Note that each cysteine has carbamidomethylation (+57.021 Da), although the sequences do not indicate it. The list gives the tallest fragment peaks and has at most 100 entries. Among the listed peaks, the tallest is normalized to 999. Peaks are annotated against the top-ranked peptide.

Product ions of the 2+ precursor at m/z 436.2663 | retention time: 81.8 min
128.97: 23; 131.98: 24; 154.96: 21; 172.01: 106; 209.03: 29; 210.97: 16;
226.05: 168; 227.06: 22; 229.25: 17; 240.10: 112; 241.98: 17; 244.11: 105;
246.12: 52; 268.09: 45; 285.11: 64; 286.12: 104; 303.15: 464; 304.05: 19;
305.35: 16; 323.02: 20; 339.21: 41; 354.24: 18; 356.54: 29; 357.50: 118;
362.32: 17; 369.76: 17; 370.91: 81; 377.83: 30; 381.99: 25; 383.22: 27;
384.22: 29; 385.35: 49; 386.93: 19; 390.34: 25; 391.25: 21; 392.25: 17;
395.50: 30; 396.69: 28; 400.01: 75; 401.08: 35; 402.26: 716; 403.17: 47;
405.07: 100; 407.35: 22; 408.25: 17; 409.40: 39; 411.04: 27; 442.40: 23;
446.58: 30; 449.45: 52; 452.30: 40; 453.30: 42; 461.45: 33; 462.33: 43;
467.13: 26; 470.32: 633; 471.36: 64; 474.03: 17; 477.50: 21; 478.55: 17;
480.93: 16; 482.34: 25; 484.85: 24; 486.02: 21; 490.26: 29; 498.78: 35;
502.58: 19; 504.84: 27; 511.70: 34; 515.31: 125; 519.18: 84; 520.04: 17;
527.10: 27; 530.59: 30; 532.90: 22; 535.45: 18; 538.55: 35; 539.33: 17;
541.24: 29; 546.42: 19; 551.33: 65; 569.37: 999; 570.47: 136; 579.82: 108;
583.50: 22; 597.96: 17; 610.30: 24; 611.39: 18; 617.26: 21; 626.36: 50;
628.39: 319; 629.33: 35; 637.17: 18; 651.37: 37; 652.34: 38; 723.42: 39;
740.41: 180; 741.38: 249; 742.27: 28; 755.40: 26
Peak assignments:
b(2)-H2O+	226.05
b(2)+	244.11
y(2)+	246.12
y(3)-NH3+	286.12
y(3)+	303.15
b(3)-H2O+	339.21
b(7)++	370.91
y(4)+	402.26
y(4)+ M+1	403.17
b(4)-H2O+	452.30
b(4)-NH3+	453.30
b(4)+	470.32
b(4)+ M+1	471.36
y(5)+	515.31
b(5)-H2O+	551.33
b(5)+	569.37
b(5)+ M+1	570.47
b(6)+	626.36
y(6)+	628.39
y(6)+ M+1	629.33
b(7)-NH3+	723.42
b(7)+	740.41
Top candidate: DKLLVGNL, high, 99%
Molecular formula: C39H70N10O12; Calculated monoisotopic mass: 870.5175 Da; Error: +0.7 ppm; Explained intensity: 62%; Bond coverage: 6 of 7; Source protein: Valine--tRNA ligase (vas2, O75005); Residues: 677-684; Organism: Schizosaccharomyces pombe; Residues whose order the peaks leave open: D1-K2

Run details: The specimen is from Schizosaccharomyces pombe OY26. Experimental condition: strain: oy26; material: whole cell lysate; extract: in-gel digest with AspN. Digestion was done with Asp-N. Precursors were fragmented using CID; instrument: LTQ Orbitrap Elite. Fragment masses are of low resolution, good to about 0.5 m/z.